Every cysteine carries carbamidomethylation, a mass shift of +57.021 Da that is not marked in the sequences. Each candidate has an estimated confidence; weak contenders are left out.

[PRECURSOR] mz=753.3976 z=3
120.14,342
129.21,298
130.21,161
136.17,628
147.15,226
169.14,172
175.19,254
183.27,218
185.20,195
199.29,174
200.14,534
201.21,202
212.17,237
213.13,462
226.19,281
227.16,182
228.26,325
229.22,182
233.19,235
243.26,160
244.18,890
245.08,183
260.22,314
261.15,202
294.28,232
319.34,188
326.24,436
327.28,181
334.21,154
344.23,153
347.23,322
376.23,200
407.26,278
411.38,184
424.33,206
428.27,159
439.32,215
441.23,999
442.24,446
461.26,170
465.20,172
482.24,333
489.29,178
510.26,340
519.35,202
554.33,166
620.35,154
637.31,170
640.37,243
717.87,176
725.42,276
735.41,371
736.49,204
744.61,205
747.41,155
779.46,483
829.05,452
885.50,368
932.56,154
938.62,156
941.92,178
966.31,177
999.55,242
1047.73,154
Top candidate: YPDLLVGVRPNGLEDTPQFK
Match probability: 99%
Could also be: none
Modified residues: none | Precursor mass error: -1.5 ppm | Bond coverage: 10 of 19 | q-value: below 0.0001 | Measured neutral mass: 2257.171 Da
Peak assignments: 120.14 = immonium F, 136.17 = immonium Y, 147.15 = y1+, 233.19 = a2+, 260.22 = y4++, 294.28 = y2+, 376.23 = b3+, 461.26 = a4+, 489.29 = b4+, 519.35 = y4+, 620.35 = y5+, 735.41 = y6+, 736.49 = y6+ M+1, 747.41 = parent-H2O+++, 779.46 = y14++, 829.05 = y15++, 885.50 = y16++, 941.92 = y17++, 999.55 = y18++

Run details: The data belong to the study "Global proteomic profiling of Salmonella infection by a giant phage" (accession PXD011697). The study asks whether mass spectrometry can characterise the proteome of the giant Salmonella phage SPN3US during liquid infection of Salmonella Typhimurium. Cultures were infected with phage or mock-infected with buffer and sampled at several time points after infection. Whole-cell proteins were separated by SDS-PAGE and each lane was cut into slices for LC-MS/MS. Recorded for this sample: organism: Salmonella enterica serovar Typhimurium; material: cells; medium: M9CA medium with glucose. Protease used: trypsin. For these measurements the instrument was Orbitrap Fusion Lumos. Fragment m/z values are accurate only to about 0.5.